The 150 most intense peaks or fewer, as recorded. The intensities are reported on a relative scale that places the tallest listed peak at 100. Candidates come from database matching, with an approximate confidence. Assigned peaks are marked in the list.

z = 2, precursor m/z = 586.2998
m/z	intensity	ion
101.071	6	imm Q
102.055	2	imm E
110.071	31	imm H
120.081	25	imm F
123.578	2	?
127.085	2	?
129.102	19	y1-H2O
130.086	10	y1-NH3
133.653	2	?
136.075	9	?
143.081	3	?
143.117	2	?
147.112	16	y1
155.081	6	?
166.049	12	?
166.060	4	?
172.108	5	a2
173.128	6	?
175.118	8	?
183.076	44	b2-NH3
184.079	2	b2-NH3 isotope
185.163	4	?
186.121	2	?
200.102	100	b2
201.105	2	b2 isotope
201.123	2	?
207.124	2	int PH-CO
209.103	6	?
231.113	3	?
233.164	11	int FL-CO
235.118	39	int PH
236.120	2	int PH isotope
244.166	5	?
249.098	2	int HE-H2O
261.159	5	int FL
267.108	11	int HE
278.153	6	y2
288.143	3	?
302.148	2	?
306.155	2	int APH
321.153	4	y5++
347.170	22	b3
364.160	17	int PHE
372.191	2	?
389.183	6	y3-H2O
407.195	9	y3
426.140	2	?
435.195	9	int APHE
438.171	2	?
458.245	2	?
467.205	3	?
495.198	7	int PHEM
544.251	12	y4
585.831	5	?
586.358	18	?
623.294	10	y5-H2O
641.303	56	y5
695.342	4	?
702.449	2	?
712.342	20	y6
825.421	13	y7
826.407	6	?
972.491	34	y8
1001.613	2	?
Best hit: AQFLAPHEMK (0.99)
Backbone bonds with an ion: 8 of 9

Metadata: Digestion protease: trypsin. Tandem mass spectra were obtained on Q Exactive. The software merged each recognised isotope cluster into one peak at charge 1.